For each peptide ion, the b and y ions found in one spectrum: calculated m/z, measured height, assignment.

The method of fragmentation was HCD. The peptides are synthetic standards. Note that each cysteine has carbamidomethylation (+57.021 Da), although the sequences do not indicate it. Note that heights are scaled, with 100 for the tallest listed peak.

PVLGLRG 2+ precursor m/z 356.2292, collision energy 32
197.128,18 "b2"
232.140,2 "y2"
345.224,3 "y3"
402.246,28 "y4"
515.330,100 "y5"
614.398,54 "y6"

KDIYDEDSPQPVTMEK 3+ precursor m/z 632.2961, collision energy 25
147.113,1 "y1"
352.686,19 "y6^2+"
357.213,4 "b3"
407.196,2 "y3"
465.242,45 "y8^2+"
483.706,5 "b8^2+"
508.244,6 "y4"
508.758,4 "y9^2+"
520.277,4 "b4"
532.233,4 "b9^2+"
596.262,6 "b10^2+"
607.312,3 "y5"
635.304,5 "b5"
704.365,100 "y6"
764.346,4 "b6"
832.423,5 "y7"
879.373,16 "b7"
929.476,14 "y8"
966.405,51 "b8"
1063.458,2 "b9"
1191.516,8 "b10"

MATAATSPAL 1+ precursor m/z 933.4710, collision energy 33
132.102,2 "y1"
203.085,13 "b2"
203.139,9 "y2"
300.192,100 "y3"
304.133,25 "b3"
375.170,17 "b4"
387.224,27 "y4"
446.207,18 "b5"
547.254,5 "b6"
634.286,5 "b7"
802.376,3 "b9"

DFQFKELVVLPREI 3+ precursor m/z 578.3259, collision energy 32
257.653,8 "y4^2+"
263.103,4 "b2"
314.195,3 "y5^2+"
391.161,8 "b3"
398.187,2 "b6^2+"
417.246,2 "y3"
454.729,3 "b7^2+"
504.263,2 "b8^2+"
514.298,100 "y4"
538.230,5 "b4"
598.374,1 "y10^2+"
627.382,35 "y5"
666.325,2 "b5"
671.908,1 "y11^2+"
726.451,51 "y6"
735.938,2 "y12^2+"
795.367,17 "b6"
825.519,8 "y7"
908.451,22 "b7"
938.603,2 "y8"
1007.520,16 "b8"
1067.646,2 "y9"
1106.588,7 "b9"

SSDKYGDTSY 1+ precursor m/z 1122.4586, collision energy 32
418.193,41 "b4"
581.257,100 "b5"
638.278,37 "b6"
753.305,60 "b7"
833.368,23 "y7"
854.353,15 "b8"
941.385,15 "b9"
948.395,11 "y8"

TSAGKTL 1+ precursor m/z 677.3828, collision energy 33
189.087,11 "b2"
233.150,9 "y2"
260.124,7 "b3"
317.146,46 "b4"
361.245,28 "y3"
418.266,28 "y4"
445.241,84 "b5"
489.303,25 "y5"
546.288,100 "b6"
576.335,9 "y6"

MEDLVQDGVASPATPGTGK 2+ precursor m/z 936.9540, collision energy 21
204.134,5 "y2"
376.117,10 "b3"
459.256,100 "y5"
489.201,20 "b4"
560.304,18 "y6"
588.270,27 "b5"
716.328,12 "b6"
728.394,60 "y8"
806.912,2 "y17^2+"
815.426,45 "y9"
831.355,18 "b7"
886.463,67 "y10"
888.377,8 "b8"
985.531,8 "y11"
987.445,27 "b9"
1042.553,22 "y12"
1058.482,25 "b10"
1145.514,32 "b11"
1157.580,25 "y13"
1285.638,45 "y14"
1313.604,5 "b13"
1384.707,12 "y15"
1414.652,32 "b14"

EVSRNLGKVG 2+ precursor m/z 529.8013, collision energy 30
175.108,22 "y2"
229.118,6 "b2"
303.203,5 "y3"
360.224,4 "y4"
415.746,2 "y8^2+"
442.751,16 "b8^2+"
465.280,5 "y9^2+"
472.251,7 "b4"
492.285,100 "b9^2+"
586.294,4 "b5"
699.378,19 "b6"
756.400,38 "b7"
830.484,11 "y8"
884.495,35 "b8"

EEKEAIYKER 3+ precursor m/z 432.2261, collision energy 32
175.119,26 "y1"
216.632,4 "y3^2+"
298.164,20 "y4^2+"
304.162,37 "y2"
354.706,5 "y5^2+"
390.224,7 "y6^2+"
432.257,81 "y3"
454.745,4 "y7^2+"
518.793,6 "y8^2+"
587.267,4 "b5"
595.320,100 "y4"
708.404,11 "y5"
779.441,17 "y6"
908.484,8 "y7"